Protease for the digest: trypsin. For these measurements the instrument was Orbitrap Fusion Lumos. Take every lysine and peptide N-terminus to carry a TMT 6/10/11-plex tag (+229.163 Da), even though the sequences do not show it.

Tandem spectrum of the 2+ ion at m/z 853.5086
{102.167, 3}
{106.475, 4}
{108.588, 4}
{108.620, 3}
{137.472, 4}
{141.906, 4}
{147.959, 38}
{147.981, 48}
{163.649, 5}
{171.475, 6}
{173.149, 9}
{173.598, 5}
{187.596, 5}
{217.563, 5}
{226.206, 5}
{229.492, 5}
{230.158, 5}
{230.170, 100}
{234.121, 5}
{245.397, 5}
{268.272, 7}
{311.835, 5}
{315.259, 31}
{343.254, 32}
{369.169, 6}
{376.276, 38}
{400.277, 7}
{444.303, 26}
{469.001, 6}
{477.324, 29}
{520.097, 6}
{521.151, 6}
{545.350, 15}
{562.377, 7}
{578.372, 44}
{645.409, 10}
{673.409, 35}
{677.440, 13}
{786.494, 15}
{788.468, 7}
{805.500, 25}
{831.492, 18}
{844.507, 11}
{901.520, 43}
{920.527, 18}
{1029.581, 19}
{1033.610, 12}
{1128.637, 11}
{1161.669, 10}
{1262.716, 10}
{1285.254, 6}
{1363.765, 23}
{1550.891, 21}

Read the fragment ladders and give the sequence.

The precursor is at m/z 853.5086, its charge is 2+, and its neutral mass is 1705.003 Da.

y ladder from the C-terminus, baseline water + proton = 19.018:
y1 376.276: +357.258 = K(+229.16)
y2 477.324: +101.048 = T
y3 578.372: +101.048 = T
y4 677.440: +99.068 = V
y5 805.500: +128.060 = Q
y6 920.527: +115.027 = D
y7 1033.610: +113.083 = L/I
y8 1161.669: +128.059 = Q
y9 1262.716: +101.047 = T
y10 1363.765: +101.049 = T
Last y ion to MH+: 342.24 = L/I with the terminal +229.16

b ions, from the N-terminus, starting at a proton (1.007):
b1 343.254: +342.247 = L/I with the terminal +229.16
b2 444.303: +101.049 = T
b3 545.350: +101.047 = T
b4 673.409: +128.059 = Q
b5 786.494: +113.085 = L/I
b6 901.520: +115.026 = D
b7 1029.581: +128.061 = Q

The sequence assigned to this spectrum is ITTQLDQVTTK, and its computed mass is 1705.003 Da. Note that the steps do not separate L from I.

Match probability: 0.99
Ion assignments:
y1: 376.276
y2: 477.324
y3: 578.372
y4: 677.440
y5: 805.500
y6: 920.527
y7: 1033.610
y8: 1161.669
y9: 1262.716
y10: 1363.765
b1: 343.254
b2: 444.303
b3: 545.350
b4: 673.409
b5: 786.494
b6: 901.520
b7: 1029.581
y5-NH3: 788.468
a1: 315.259
p-H2O(2+): 844.507
cleaved tag: 230.170